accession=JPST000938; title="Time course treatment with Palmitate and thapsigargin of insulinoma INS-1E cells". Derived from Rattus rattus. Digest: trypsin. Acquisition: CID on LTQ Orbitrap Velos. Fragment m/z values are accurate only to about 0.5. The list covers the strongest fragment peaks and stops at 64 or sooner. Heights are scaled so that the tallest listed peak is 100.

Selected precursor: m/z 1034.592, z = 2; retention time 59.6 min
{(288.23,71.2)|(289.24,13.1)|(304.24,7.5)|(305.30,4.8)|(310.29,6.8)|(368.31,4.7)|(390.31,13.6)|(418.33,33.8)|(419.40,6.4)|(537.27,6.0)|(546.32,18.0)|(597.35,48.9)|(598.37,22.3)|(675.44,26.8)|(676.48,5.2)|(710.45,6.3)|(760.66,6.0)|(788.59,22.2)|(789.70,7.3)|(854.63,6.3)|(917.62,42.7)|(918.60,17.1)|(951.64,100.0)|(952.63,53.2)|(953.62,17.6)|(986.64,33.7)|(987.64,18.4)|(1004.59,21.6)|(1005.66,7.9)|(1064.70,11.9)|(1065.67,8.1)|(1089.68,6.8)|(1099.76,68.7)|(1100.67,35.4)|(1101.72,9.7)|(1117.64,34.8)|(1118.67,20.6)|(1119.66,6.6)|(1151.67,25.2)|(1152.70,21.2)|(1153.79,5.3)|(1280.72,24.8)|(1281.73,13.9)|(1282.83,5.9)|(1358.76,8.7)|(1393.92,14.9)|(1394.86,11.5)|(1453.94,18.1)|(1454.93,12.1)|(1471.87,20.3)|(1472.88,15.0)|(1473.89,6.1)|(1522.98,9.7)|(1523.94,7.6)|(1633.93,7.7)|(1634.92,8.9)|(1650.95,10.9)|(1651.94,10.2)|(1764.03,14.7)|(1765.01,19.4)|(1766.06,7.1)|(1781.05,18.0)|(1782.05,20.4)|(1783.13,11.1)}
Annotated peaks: y2 +LR = 288.23, y5 +PPD = 597.35, y6 +L = 710.45, y8 +GS = 854.63, y9 +P = 951.64, y10 +L = 1064.70, y11 +S = 1151.67, y12 +E = 1280.72, y13 +L = 1393.92, y14 +E = 1522.98, y15 +Q = 1650.95, b1 +(+304.21)-I = 418.33, b2 +Q = 546.32, b3 +E = 675.44, b4 +L = 788.59, b5 +E = 917.62, b6 +S = 1004.59, b7 +L = 1117.64, b10 +PGS = 1358.76, b11 +L = 1471.87, b14 +PPD = 1781.05, y15-NH3 = 1633.93, b6-H2O = 986.64, b7-H2O = 1099.76, b11-H2O = 1453.94, b14-NH3 = 1764.03, a1 = 390.31, a4 = 760.66, a7 = 1089.68, b1 isotope = 419.40, y5 isotope = 598.37, b3 isotope = 676.48, b4 isotope = 789.70, b5 isotope = 918.60, y9 isotope = 952.63, b6 isotope = 1005.66, y10 isotope = 1065.67, b7-H2O isotope = 1100.67, b7 isotope = 1118.67, y11 isotope = 1152.70, y12 isotope = 1281.73, y13 isotope = 1394.86, b11-H2O isotope = 1454.93, b11 isotope = 1472.88, y14 isotope = 1523.94, y15-NH3 isotope = 1634.92, y15 isotope = 1651.94, b14-NH3 isotope = 1765.01, b14 isotope = 1782.05
Interpretation: (+304.21)-IQELESLPGSLPPDLR
Match probability: 90%
PTMs: an iTRAQ 8-plex tag on the N-terminus
Elemental formula: C85[13C]7H154N23[15N]O29
Calculated monoisotopic mass: 2067.1519 Da
Share of listed intensity explained: 89%
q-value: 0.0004
Precursor neutral mass: 2067.169 Da